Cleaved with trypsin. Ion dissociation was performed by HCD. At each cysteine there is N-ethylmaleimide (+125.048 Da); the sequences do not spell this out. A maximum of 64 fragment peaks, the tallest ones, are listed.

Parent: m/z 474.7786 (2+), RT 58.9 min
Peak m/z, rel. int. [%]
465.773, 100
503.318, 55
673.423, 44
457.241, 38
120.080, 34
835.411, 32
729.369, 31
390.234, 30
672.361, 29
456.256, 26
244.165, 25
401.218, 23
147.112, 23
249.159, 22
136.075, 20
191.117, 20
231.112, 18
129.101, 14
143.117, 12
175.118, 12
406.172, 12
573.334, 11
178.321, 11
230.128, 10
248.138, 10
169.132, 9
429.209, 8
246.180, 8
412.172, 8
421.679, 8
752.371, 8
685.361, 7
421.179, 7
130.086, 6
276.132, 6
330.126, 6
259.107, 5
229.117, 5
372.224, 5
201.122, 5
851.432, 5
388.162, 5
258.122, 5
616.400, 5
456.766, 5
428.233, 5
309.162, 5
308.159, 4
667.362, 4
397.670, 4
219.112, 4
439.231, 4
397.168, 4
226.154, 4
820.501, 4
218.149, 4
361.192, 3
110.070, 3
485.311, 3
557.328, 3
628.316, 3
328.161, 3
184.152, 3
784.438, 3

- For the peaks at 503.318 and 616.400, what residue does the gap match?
  For a gap of 113.082, the match is leucine or isoleucine (L/I), with residue mass 113.084.

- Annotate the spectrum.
  precursor-H2O(2+) at 465.773 | y5 at 503.318 | y7 at 673.423 | Imm-F at 120.080 | y4 at 390.234 | y1 at 147.112 | y1-H2O at 129.101 | a2 at 248.138 | b4-NH3 at 429.209 | y2 at 246.180 | b7-H2O at 685.361 | y1-NH3 at 130.086 | b2 at 276.132 | b2-NH3 at 259.107 | y4-H2O at 372.224 | b2-H2O at 258.122 | y6 at 616.400 | b4-H2O at 428.233 | y8 at 820.501 | y5-H2O at 485.311 | b8-H2O at 784.438

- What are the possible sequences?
  * QFGILGSVK - high, 99%